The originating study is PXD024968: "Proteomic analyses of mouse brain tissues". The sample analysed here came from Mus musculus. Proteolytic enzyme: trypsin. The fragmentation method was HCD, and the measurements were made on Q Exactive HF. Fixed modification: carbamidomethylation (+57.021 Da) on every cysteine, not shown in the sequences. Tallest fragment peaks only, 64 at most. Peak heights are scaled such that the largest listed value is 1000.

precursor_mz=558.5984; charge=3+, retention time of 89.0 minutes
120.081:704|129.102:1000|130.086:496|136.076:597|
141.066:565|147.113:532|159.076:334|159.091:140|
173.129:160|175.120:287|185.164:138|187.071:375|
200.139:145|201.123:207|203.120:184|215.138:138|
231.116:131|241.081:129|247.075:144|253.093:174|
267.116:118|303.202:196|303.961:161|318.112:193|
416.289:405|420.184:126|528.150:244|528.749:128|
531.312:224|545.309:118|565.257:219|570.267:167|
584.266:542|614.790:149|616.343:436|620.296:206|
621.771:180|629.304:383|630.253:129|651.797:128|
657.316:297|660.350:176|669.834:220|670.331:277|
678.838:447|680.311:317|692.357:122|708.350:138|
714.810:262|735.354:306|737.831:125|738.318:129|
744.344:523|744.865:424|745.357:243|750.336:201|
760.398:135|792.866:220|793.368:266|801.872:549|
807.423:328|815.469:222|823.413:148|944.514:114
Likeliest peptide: ADMVIEAVFEDLGVK with a potassium ion in place of a proton (+37.956 Da) (unlocalised) [90%]
From protein: Trifunctional enzyme subunit alpha, mitochondrial (Hadha, Q8BMS1) | Organism: Mus musculus | Neutral mass: 1672.773 Da
What each peak is: imm(F) = 120.081, y1-H2O = 129.102, y1-NH3 = 130.086, y1 = 147.113, a2 = 159.076, b2 = 187.071, y3 = 303.202, b3 = 318.112, y4 = 416.289, y5 = 531.312, y11-H2O(2+) = 620.296, y11(2+) = 629.304, y6 = 660.350, y12-H2O(2+) = 669.834, y12-NH3(2+) = 670.331, y12(2+) = 678.838, y13-H2O(2+) = 735.354, y14-H2O(2+) = 792.866, y14-NH3(2+) = 793.368, y14(2+) = 801.872, y7 = 807.423